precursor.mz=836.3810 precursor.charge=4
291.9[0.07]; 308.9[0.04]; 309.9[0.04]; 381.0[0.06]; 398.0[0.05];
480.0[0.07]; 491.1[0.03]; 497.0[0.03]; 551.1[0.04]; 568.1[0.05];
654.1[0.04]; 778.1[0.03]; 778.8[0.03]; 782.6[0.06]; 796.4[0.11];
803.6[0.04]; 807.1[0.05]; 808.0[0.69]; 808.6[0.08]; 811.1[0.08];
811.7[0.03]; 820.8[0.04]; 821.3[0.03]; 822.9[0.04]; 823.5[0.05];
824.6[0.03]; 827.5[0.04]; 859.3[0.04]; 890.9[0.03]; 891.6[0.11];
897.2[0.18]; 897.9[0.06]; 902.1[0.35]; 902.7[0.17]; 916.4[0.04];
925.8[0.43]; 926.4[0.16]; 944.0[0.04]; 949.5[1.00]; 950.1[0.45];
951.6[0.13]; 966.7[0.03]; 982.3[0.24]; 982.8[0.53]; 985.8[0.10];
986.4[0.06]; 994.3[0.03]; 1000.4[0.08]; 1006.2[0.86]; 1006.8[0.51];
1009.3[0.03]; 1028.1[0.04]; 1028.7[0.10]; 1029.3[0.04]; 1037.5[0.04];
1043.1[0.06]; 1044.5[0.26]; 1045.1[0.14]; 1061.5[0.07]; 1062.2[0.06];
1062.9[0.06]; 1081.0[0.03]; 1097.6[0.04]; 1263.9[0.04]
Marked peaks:
* 491.1 = b4
* 897.2 = y24+++
* 926.4 = y8-H2O
* 951.6 = y25+++
* 1006.2 = y26+++
* 1097.6 = y10-NH3
Candidate: TPEYYPNAGLIM(+15.99)NYCRNPDAVAAPYCYTR
Certainty: fairly high
Monoisotopic mass: 3341.4944 Da | Error: +0.2 ppm | Matched intensity: 16% | Backbone bonds with an ion: 3 of 28 | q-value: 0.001 | Order taken from the database: T1-E3, P6-R29

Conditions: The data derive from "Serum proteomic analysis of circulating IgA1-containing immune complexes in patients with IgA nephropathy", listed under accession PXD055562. The sample under study is from Homo sapiens. Digest: trypsin. The experiment used LTQ Orbitrap Velos as its mass spectrometer. Expect fragment mass errors of up to 0.5 m/z.